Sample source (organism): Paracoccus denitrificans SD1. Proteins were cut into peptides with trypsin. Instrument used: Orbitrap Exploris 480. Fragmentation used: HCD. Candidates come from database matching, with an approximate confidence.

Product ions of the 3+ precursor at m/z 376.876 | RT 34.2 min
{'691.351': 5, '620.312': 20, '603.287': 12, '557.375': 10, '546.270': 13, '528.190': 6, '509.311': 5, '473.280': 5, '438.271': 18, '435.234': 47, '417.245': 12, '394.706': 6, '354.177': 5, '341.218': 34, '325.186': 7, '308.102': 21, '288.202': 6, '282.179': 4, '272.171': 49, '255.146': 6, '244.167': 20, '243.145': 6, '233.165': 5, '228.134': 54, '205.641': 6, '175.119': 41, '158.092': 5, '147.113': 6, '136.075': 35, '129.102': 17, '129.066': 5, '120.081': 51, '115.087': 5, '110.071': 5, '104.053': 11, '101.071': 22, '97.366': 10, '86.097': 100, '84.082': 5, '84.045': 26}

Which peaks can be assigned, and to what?
y1 +R (175.119), y2 +P (272.171), y3 +Y (435.234), y5 +GQ (620.312), y6 +A (691.351), y7(2+) +P (394.706), b2 +VQ (228.134), b3 +I (341.218), b4 +P (438.271), b5 +A (509.311), y1-NH3 (158.092), y2-NH3 (255.146), y4-NH3 (546.270), y5-NH3 (603.287), internal-AG (129.066), internal-IPA (282.179), internal-PAGQ (354.177), imm. Q-NH3 (84.045), imm. L/I (86.097), imm. Q (101.071), imm. Y (136.075)

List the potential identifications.
VQIPAGQYPR, 99%

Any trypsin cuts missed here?
Zero.

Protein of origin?
Extracellular solute-binding protein, family 5 (Pden_1328, A1B1N9), residues 265 to 274; it is shared, with other genes numbering 1.

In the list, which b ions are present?
b2, b3, b4 and b5.

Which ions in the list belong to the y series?
y1, y2, y3, y5, y6 and y7.